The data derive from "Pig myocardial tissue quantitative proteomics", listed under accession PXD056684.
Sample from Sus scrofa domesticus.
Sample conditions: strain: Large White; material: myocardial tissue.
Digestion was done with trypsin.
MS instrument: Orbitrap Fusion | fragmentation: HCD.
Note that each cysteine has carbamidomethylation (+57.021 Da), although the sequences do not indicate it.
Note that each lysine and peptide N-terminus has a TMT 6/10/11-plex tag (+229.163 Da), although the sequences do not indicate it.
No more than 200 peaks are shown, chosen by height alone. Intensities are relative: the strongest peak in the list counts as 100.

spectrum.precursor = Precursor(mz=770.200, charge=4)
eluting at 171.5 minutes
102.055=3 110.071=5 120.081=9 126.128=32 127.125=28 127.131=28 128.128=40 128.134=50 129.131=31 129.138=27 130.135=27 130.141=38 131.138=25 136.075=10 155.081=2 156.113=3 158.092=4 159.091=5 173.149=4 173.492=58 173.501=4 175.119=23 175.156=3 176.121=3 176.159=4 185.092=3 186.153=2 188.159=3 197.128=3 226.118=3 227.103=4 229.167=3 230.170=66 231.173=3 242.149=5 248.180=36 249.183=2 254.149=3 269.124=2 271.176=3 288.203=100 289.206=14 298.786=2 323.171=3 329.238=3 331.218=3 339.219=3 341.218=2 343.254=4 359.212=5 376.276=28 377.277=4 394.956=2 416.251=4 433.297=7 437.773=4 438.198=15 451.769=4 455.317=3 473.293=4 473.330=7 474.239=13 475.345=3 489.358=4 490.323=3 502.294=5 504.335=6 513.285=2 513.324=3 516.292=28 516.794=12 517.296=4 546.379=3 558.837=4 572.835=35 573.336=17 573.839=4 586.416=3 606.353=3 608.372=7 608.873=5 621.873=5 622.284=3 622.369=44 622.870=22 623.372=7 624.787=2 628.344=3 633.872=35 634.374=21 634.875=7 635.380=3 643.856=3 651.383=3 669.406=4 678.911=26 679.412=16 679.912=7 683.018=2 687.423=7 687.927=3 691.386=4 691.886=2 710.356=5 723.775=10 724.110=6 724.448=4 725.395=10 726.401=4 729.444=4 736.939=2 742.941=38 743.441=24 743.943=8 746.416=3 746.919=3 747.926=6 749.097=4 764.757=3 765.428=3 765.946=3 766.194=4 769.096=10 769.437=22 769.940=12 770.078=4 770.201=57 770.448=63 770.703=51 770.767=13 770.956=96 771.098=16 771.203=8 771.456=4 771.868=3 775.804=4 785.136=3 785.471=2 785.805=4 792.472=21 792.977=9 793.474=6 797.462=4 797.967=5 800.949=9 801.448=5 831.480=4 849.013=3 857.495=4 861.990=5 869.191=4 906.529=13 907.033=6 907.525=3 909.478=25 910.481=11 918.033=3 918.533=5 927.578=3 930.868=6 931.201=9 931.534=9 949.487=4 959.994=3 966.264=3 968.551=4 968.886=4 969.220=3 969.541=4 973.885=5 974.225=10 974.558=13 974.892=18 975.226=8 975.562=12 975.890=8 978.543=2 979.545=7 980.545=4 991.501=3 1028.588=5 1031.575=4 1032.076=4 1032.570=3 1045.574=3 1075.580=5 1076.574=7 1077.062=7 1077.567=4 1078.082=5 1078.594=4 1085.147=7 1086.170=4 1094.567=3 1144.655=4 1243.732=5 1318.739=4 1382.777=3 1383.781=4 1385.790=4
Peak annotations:
* 102.06 = imm(E)
* 126.13 = reporter ion
* 127.13 = reporter ion
* 127.13 = reporter ion
* 128.13 = reporter ion
* 128.13 = reporter ion
* 129.13 = reporter ion
* 129.14 = reporter ion
* 130.14 = reporter ion
* 130.14 = reporter ion
* 131.14 = reporter ion
* 158.09 = y1-NH3
* 175.12 = y1
* 176.12 = y1+i
* 185.09 = int. PS
* 226.12 = int. PQ
* 230.17 = intact tag
* 231.17 = intact tag+i
* 242.15 = int. LQ
* 271.18 = y2-NH3
* 288.20 = y2
* 289.21 = y2+i
* 323.17 = int. PPQ
* 331.22 = a1
* 341.22 = int. VLQ
* 359.21 = b1
* 416.25 = b3^2
* 438.20 = int. PPQD
* 451.77 = b4^2
* 455.32 = int. KP
* 473.29 = int. DK
* 474.24 = b2
* 516.29 = b5^2
* 516.79 = b5^2+i
* 517.30 = b5^2+2i
* 572.84 = b6^2
* 573.34 = b6^2+i
* 573.84 = b6^2+2i
* 622.28 = int. PSPPQD
* 622.37 = b7^2
* 622.87 = b7^2+i
* 623.37 = b7^2+2i
* 628.34 = y5
* 633.87 = y9^2
* 634.37 = y9^2+i
* 634.88 = y9^2+2i
* 635.38 = y9^2+3i
* 678.91 = b8^2
* 679.41 = b8^2+i
* 679.91 = b8^2+2i
* 691.39 = y10^2
* 691.89 = y10^2+i
* 723.78 = b13^3
* 724.11 = b13^3+i
* 724.45 = b13^3+2i
* 725.40 = y6
* 726.40 = y6+i
* 742.94 = b9^2
* 743.44 = b9^2+i
* 743.94 = b9^2+2i
* 747.93 = y11^2
* 765.95 = precursor-NH3^4
* 766.19 = precursor-NH3^4+i
* 770.20 = precursor^4
* 770.45 = precursor^4+i
* 770.70 = precursor^4+2i
* 770.96 = precursor^4+3i
* 785.14 = b15^3
* 785.47 = b15^3+i
* 785.81 = b15^3+2i
* 792.47 = b10^2
* 792.98 = b10^2+i
* 793.47 = b10^2+2i
* 797.46 = y12^2
* 797.97 = y12^2+i
* 849.01 = b11^2
* 906.53 = b12^2
* 907.03 = b12^2+i
* 909.48 = y8
* 910.48 = y8+i
* 918.03 = y14^2
* 918.53 = y14^2+i
* 930.87 = b19^3
* 931.20 = b19^3+i
* 931.53 = b19^3+2i
* 1031.58 = b5
* 1032.57 = b5+i
* 1144.66 = b6
* 1243.73 = b7
Best candidate: EDKAELVLQVIDKPSPPQDIR 99%
Elemental formula: C129[13C]12H236N31[15N]3O41
Intensity explained: 69%
Measured neutral mass: 3076.771 Da